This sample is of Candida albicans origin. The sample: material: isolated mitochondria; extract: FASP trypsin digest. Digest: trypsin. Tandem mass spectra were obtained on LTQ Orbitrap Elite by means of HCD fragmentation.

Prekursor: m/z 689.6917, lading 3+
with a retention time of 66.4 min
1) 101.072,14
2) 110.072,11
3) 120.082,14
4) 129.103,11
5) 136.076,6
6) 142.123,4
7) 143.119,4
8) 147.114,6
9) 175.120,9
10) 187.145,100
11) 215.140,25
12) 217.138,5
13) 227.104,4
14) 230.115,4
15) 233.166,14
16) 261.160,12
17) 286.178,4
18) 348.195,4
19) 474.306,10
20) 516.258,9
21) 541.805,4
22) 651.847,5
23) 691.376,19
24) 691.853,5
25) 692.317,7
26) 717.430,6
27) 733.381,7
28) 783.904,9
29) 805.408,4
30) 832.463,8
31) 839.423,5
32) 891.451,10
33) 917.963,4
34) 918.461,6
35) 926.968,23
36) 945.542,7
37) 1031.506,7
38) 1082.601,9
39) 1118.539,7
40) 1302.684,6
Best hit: TIASQTYGYHIDKDSVIR, 99%
Modifications: none
Calculated mass: 2066.0433 Da
Precursor error: +4.8 ppm
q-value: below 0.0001
Order not shown by the fragments: T1-I2, S4-Q5, G8-Y9, K13-D14, S15-I17
Fragment matches: imm(Q) 101.072, imm(H) 110.072, imm(Y) 136.076, y1 175.120, a2 187.145, b2 215.140, int QT 230.115, b3 286.178, y4 474.306, y9 2+ 541.805, y11 2+ 651.847, y6 717.430, y12 2+ 733.381, y13 2+ 783.904, y7 832.463, y14-NH3 2+ 839.423, y15 2+ 891.451, y16-H2O 2+ 917.963, y16-NH3 2+ 918.461, y16 2+ 926.968, y8 945.542, y9 1082.601, y11 1302.684
Probably mixed in: FLSPELSDSAANK (2+, m/z 689.85): y1 147.114, b2 261.160, b3 348.195, y8 805.408, y10 1031.506, b11 1118.539